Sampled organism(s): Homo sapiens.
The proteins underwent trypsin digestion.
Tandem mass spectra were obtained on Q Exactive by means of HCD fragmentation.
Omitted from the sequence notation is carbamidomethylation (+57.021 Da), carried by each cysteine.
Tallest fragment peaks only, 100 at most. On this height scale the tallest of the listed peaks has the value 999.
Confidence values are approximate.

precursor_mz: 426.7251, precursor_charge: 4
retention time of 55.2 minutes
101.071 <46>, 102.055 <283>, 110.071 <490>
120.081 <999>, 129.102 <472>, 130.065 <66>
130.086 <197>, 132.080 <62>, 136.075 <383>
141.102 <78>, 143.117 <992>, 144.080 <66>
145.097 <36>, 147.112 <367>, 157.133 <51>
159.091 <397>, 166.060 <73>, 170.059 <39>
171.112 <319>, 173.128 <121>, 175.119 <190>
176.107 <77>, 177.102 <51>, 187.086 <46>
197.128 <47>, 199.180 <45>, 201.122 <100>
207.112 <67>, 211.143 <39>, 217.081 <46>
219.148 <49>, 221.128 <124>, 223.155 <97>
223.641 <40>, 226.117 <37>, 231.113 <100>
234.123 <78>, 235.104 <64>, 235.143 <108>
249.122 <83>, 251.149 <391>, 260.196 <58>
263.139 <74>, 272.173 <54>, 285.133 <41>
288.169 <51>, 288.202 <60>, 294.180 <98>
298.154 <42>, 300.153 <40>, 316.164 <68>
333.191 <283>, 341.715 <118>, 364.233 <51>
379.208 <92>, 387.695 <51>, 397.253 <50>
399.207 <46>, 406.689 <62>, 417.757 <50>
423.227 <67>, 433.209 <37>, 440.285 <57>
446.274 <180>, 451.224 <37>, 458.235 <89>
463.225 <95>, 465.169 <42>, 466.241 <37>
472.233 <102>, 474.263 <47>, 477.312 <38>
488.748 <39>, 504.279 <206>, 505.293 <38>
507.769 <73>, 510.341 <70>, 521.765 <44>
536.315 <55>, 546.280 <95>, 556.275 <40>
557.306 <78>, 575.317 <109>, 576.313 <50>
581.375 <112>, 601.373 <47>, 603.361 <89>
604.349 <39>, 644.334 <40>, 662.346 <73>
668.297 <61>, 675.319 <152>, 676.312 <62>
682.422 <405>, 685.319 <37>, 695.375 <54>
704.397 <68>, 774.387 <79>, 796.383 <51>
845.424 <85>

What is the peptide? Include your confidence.
* LHQSSDKFVSELWK: firm

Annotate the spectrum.
immonium Q	101.071
immonium E	102.055
immonium H	110.071
immonium F	120.081
y1-H2O	129.102
y1-NH3	130.086
y1	147.112
immonium W	159.091
a2	223.155
y3++	223.641
b2	251.149
y2-NH3	316.164
y2	333.191
b3	379.208
y3	446.274
b8-H2O++	463.225
b4	466.241
b8++	472.233
b9++	521.765
b10-H2O++	556.275
y4-H2O	557.306
y4	575.317
y5-H2O	644.334
y5	662.346
b6	668.297

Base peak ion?
Peak at m/z 120.081, assigned immonium F: the immonium ion of phenylalanine.